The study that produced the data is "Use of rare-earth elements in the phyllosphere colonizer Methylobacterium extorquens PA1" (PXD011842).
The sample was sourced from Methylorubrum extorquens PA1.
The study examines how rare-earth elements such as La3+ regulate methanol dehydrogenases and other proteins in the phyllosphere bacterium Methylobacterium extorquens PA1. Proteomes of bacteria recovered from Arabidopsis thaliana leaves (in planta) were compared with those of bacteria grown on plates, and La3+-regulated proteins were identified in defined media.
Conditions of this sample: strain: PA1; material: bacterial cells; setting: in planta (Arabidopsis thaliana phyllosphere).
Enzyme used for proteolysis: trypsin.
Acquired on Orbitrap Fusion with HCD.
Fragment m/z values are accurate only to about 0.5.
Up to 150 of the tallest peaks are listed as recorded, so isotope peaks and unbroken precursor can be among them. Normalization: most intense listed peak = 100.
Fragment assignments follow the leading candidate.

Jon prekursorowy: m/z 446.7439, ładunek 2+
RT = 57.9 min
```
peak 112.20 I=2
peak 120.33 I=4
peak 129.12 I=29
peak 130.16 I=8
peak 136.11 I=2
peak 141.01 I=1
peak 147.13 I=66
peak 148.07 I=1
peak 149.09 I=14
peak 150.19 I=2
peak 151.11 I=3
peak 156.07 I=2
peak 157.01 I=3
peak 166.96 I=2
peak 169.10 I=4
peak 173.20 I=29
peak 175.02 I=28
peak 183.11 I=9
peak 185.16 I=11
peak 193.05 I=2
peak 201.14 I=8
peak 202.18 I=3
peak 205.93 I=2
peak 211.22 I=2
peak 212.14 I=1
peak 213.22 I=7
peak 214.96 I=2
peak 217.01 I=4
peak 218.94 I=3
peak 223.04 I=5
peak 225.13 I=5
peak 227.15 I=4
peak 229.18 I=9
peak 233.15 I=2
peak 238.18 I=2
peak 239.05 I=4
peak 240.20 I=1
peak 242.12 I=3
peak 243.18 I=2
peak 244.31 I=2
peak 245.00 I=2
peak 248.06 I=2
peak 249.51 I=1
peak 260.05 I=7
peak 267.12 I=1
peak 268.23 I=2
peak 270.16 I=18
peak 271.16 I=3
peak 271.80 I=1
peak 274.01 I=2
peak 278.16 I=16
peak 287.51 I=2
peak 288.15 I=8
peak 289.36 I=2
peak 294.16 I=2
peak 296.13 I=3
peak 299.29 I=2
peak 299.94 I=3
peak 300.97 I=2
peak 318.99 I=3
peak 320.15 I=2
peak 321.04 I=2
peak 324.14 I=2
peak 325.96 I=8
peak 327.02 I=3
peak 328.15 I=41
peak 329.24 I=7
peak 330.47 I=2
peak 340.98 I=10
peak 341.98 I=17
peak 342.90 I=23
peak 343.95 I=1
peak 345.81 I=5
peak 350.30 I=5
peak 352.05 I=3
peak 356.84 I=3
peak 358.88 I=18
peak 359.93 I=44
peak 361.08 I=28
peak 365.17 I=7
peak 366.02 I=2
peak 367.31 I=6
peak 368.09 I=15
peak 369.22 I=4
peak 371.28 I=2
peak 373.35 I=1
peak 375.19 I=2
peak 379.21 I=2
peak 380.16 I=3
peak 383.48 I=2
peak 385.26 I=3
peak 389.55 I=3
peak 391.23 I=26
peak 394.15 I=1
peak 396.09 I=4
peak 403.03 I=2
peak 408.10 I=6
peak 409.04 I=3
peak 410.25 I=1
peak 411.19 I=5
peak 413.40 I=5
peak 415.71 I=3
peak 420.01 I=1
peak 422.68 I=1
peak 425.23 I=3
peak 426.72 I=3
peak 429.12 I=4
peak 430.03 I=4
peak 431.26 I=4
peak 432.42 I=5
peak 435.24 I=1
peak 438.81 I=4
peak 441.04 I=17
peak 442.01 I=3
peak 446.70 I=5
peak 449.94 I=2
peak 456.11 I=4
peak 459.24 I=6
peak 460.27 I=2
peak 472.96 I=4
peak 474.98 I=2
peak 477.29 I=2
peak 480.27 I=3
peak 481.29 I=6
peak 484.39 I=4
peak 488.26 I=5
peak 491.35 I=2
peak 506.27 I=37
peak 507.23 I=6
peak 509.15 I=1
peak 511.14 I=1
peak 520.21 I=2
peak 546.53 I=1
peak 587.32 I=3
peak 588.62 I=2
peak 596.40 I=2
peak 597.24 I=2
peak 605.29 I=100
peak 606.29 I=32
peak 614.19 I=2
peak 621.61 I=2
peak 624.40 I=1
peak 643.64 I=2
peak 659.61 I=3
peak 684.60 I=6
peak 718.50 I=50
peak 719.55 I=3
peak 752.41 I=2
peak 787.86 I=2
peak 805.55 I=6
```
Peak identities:
m/z 605.29: y5
m/z 147.13: y1
m/z 718.50: y6
m/z 359.93: y6^2
m/z 506.27: y4
m/z 606.29: y5 iso1
m/z 129.12: y1-H2O
m/z 175.02: b2
m/z 391.23: y3
m/z 270.16: b3-H2O
m/z 278.16: y2
m/z 288.15: b3
m/z 507.23: y4 iso1
m/z 488.26: y4-H2O
m/z 157.01: b2-H2O
m/z 719.55: y6 iso1
Assignment: SSIVDLMK
Est. probability: 99%
Alternatives: none found
Modified residues: none | Chemical formula: C38H69N9O13S | Theoretical neutral mass: 891.4736 Da | Share of listed intensity explained: 44% | Observed mass: 891.473 Da | Residues whose order the peaks leave open: none